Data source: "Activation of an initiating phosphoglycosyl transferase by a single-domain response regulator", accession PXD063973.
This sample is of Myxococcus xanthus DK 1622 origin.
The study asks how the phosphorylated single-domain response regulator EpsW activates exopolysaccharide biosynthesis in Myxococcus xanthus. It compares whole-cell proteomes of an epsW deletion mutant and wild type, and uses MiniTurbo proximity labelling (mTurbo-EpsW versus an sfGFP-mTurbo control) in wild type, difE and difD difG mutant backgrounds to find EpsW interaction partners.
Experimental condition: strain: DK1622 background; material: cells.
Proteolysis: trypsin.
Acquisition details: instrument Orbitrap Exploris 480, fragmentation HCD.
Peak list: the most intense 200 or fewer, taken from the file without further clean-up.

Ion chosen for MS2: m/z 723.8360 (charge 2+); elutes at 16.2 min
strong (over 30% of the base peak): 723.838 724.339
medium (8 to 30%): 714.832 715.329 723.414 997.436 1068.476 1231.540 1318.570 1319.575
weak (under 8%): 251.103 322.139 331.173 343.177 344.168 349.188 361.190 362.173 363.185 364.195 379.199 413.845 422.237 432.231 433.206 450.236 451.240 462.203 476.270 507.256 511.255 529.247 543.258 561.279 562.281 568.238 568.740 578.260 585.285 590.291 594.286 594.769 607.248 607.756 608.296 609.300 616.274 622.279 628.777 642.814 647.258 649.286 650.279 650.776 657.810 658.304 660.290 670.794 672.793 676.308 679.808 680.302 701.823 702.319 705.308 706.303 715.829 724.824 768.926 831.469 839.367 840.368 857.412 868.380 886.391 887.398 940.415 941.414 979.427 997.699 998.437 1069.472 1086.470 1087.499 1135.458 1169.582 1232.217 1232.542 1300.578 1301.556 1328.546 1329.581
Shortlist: {"KSYAGTYDEAWR": 0.99}
Monoisotopic mass: 1445.6575 Da | Share of listed intensity explained: 82% | Bonds covered: 10 of 11 | Protein's organism: Myxococcus xanthus | Residues the ladder does not order: W11-R12
Matched peaks: y3+ = 432.231 | y4+ = 561.279 | y5+ = 676.308 | y6+ = 839.367 | y7+ = 940.415 | y8+ = 997.436 | y9+ = 1068.476 | y10+ = 1231.540 | y10++ = 616.274 | y11+ = 1318.570 | b3+ = 379.199 | b4+ = 450.236 | b5+ = 507.256 | b8+ = 886.391 | b10+ = 1086.470 | y2-NH3+ = 344.168 | y7-NH3++ = 462.203 | y8-H2O+ = 979.427 | y10-NH3++ = 607.756 | y11-NH3+ = 1301.556 | b3-H2O+ = 361.190 | b3-NH3+ = 362.173 | b4-NH3+ = 433.206 | b6-H2O+ = 590.291 | b8-H2O+ = 868.380 | a4+ = 422.237 | precursor-H2O++ = 714.832 | precursor-NH3++ = 715.329 | precursor++ = 723.838 | internal-SY = 251.103 | internal-SYA = 322.139 | b4+ iso1 = 451.240 | y4+ iso1 = 562.281 | precursor-NH3++ iso1 = 715.829 | precursor++ iso1 = 724.339 | y6+ iso1 = 840.368 | b8+ iso1 = 887.398 | y7+ iso1 = 941.414 | y8+ iso1 = 998.437 | y9+ iso1 = 1069.472 | y10+ iso1 = 1232.542 | y11+ iso1 = 1319.575